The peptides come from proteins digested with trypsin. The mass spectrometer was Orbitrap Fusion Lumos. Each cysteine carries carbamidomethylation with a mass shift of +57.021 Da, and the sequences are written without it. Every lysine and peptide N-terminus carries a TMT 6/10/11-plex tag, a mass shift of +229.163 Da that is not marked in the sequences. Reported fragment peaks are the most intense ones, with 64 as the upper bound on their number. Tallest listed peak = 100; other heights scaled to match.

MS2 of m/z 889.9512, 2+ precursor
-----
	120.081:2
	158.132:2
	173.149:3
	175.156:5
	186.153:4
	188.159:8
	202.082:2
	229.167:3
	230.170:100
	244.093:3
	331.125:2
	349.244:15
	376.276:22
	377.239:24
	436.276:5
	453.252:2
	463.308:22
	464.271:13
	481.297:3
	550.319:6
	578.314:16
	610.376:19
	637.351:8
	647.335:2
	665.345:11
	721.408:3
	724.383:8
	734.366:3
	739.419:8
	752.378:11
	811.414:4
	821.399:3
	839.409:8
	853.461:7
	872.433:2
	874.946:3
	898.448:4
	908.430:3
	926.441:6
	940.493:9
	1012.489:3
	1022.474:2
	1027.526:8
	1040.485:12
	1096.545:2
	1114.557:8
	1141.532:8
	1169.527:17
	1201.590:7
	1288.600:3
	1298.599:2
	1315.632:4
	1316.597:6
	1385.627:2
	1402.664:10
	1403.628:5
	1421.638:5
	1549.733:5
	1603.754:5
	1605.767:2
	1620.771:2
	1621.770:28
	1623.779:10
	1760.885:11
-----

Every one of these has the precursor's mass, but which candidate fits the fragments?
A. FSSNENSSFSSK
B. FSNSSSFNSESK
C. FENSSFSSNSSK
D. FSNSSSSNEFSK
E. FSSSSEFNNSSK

D (FSNSSSSNEFSK). Matched b and y ions stand at 11 for A, 16 for B, 6 for C, 22 for D and 8 for E.

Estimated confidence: 99%
Peaks accounted for: 120.081: imm. F | 202.082: int(SN) | 230.170: intact tag | 244.093: int(NE) | 331.125: int(SNE) | 349.244: a1+ | 376.276: y1+ | 377.239: b1+ | 436.276: a2+ | 463.308: y2+ | 464.271: b2+ | 550.319: a3+ | 578.314: b3+ | 610.376: y3+ | 637.351: a4+ | 647.335: b4-H2O+ | 665.345: b4+ | 721.408: y4-H2O+ | 724.383: a5+ | 734.366: b5-H2O+ | 739.419: y4+ | 752.378: b5+ | 811.414: a6+ | 821.399: b6-H2O+ | 839.409: b6+ | 853.461: y5+ | 898.448: a7+ | 908.430: b7-H2O+ | 926.441: b7+ | 940.493: y6+ | 1012.489: a8+ | 1022.474: b8-H2O+ | 1027.526: y7+ | 1040.485: b8+ | 1096.545: y8-H2O+ | 1114.557: y8+ | 1141.532: a9+ | 1169.527: b9+ | 1201.590: y9+ | 1288.600: a10+ | 1315.632: y10+ | 1316.597: b10+ | 1385.627: b11-H2O+ | 1402.664: y11+ | 1403.628: b11+